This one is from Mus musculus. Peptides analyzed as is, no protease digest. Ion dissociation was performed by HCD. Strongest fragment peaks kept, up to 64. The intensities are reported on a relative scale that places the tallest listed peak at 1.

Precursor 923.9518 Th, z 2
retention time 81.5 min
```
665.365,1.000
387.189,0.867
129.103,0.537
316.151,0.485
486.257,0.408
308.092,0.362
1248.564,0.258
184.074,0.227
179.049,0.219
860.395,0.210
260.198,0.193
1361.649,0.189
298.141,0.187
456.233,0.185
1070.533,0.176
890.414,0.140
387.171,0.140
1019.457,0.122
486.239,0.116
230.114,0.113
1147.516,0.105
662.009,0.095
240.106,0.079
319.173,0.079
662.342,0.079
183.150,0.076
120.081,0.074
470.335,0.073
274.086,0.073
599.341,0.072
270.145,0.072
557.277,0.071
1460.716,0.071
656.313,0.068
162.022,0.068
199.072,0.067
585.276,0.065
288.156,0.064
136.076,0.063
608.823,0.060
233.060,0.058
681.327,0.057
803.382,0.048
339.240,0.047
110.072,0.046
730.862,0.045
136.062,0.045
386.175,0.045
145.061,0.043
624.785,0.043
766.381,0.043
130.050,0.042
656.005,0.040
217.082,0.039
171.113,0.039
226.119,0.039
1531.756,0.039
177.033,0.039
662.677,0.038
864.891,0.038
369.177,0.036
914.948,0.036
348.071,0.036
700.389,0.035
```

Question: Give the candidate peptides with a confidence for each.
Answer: {"[Acetyl]-SSVAVLTQESFAEHRSG": "99%"}

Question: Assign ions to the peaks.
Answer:
mz,ion
110.072,H immonium
120.081,F immonium
130.050,b1
145.061,y2-H2O
171.113,VA internal
199.072,b2-H2O
217.082,b2
230.114,TQ internal
288.156,a3
298.141,b3-H2O
316.151,b3
319.173,y3
369.177,b4-H2O
387.189,b4
456.233,y4
486.257,b5
585.276,y5
599.341,b6
624.785,y11++
656.313,y6
681.327,y12++
700.389,b7
730.862,y13++
766.381,y14++
803.382,y7
890.414,y8
914.948,precursor-H2O++
1019.457,y9
1147.516,y10
1248.564,y11
1361.649,y12
1460.716,y13
1531.756,y14